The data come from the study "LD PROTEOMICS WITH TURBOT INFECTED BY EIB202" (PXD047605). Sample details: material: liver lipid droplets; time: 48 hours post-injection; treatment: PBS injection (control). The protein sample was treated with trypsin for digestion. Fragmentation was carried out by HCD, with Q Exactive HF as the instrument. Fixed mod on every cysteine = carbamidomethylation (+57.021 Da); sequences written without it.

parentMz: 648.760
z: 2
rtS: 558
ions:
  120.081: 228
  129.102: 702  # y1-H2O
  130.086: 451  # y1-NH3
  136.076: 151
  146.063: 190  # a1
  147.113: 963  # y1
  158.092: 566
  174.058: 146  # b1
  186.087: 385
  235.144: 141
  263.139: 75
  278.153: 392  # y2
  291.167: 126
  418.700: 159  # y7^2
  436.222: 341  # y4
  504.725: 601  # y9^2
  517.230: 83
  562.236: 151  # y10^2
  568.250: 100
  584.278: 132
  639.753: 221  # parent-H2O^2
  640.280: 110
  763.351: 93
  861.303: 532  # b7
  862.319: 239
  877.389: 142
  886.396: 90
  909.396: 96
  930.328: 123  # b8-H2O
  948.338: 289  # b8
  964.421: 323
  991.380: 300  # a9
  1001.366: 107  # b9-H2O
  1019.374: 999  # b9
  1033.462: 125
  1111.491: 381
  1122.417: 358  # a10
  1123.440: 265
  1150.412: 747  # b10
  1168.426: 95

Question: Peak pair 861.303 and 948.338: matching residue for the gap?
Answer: A difference of 87.035 is observed; it matches serine (S), residue mass 87.032.

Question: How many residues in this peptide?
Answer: 11 amino acid residues.

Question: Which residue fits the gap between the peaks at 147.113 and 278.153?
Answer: Gap 131.040: methionine (M), residue mass 131.040.

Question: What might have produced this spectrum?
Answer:
#1 [Acetyl]-MDGDREDSAMK (confidence 0.90)

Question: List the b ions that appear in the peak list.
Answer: b1, b7, b8, b9 and b10.

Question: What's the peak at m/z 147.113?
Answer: The ion observed at m/z 147.113 is y1. It represents the last residue (K), charge 1+.